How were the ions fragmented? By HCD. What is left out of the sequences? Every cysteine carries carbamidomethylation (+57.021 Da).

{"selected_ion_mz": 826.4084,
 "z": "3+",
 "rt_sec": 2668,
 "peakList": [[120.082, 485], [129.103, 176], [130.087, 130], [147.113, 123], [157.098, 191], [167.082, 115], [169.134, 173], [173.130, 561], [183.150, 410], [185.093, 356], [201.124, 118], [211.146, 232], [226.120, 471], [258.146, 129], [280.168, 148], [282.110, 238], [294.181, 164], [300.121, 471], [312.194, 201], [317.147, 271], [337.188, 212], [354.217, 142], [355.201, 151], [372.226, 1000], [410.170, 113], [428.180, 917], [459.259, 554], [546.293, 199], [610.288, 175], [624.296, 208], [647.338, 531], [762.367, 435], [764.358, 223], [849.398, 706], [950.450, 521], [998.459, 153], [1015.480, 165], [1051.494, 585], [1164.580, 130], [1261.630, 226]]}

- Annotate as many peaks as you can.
  147.113	y1
372.226	y3
459.259	y4
546.293	y5
647.338	y6
762.367	y7
849.398	y8
950.450	y9
1051.494	y10
1164.580	y11
1261.630	y12
201.124	b2
129.103	y1-18
130.087	y1-17
258.146	y2-17
354.217	y3-18
355.201	y3-17
280.168	b3-18
610.288	b6-18
173.130	a2
157.098	VG internal
167.082	PS-18 internal
183.150	LP-28 internal
185.093	PS internal
211.146	LP internal
226.120	QP internal
282.110	PSD-18 internal
294.181	PLT-18 internal
300.121	PSD internal
312.194	PLT internal
428.180	PSDQ internal
120.082	imm(F)

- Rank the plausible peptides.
  SLPSDQPVGTFSPLTTSDTSSPQK
Chance of being right: 0.99